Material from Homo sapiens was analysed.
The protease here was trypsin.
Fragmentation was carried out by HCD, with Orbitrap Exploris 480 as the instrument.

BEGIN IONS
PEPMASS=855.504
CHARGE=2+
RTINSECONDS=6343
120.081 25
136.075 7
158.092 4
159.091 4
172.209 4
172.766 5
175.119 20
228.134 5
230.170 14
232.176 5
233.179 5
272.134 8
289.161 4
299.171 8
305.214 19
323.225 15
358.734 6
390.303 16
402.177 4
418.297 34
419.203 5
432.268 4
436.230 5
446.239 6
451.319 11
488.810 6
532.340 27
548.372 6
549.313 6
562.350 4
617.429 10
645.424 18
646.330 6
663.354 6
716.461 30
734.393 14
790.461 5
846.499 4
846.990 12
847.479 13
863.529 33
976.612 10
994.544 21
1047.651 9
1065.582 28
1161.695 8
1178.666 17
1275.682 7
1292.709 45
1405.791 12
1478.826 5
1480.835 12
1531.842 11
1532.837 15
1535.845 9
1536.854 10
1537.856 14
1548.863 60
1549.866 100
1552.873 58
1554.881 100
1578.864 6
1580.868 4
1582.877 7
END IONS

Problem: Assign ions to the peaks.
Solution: 175.119 (y1), 289.161 (y2), 436.230 (y3), 549.313 (y4), 663.354 (y5), 734.393 (y6), 847.479 (y7), 994.544 (y8), 1065.582 (y9), 1178.666 (y10), 1292.709 (y11), 418.297 (b1), 532.340 (b2), 645.424 (b3), 716.461 (b4), 863.529 (b5), 976.612 (b6), 1047.651 (b7), 1161.695 (b8), 158.092 (y1-17), 272.134 (y2-17), 419.203 (y3-17), 646.330 (y5-17), 1275.682 (y11-17), 390.303 (a1), 617.429 (a3), 846.499 (parent-18(2+)), 846.990 (parent-17(2+)), 228.134 (int NL), 299.171 (int NLA), 446.239 (int NLAF), 120.081 (immonium F), 305.214 (whole tag)

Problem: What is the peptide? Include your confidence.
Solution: [TMTpro]-LNLAFIANLFNR [very strong]

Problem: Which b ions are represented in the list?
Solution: b1, b2, b3, b4, b5, b6, b7 and b8.

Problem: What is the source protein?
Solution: Plastin-2 (LCP1, P13796), residues 362 to 373.